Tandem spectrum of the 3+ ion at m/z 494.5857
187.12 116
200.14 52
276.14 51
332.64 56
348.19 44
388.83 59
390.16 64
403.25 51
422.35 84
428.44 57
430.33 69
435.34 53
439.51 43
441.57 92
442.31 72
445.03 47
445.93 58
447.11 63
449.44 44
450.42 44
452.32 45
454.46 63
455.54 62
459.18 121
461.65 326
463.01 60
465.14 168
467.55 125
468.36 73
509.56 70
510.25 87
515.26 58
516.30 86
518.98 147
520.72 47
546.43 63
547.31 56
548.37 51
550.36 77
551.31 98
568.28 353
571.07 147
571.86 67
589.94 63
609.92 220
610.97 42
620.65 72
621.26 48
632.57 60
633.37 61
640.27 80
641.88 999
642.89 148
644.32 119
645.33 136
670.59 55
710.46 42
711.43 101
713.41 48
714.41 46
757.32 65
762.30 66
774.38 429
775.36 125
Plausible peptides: {"AQM[Oxidation]VQEDLEK[Label:13C(6)15N(2)]TR[Label:13C(6)15N(4)]": 0.99}
Monoisotopic mass: 1480.7311 Da
Mass error: +2.8 ppm
Intensity explained: 26%
From protein: Moesin (MSN, P26038)
Residues: 449-460
Precursor neutral mass: 1480.735 Da
Ions assigned: y3 +K[Label:13C(6)15N(2)]TR[Label:13C(6)15N(4)] = 422.35 | y4 +E = 551.31 | y8^2 = 518.98 | y9^2 +V = 568.28 | y10^2 +M[Oxidation] = 641.88 | b2 +AQ = 200.14

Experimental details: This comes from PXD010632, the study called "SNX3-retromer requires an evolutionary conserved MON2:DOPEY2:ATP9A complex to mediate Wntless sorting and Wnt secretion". Biological source: Homo sapiens. Experimental condition: strain: RPE-1; material: cell lysate; extract: GFP nanotrap immunoprecipitation; silac channels: GFP (light), GFP-SNX3 (medium), GFP-SNX12 (heavy). The sample was digested using trypsin. Instrument and fragmentation method: LTQ Orbitrap Velos, CID. The fragment scans are low resolution (about ±0.5 m/z).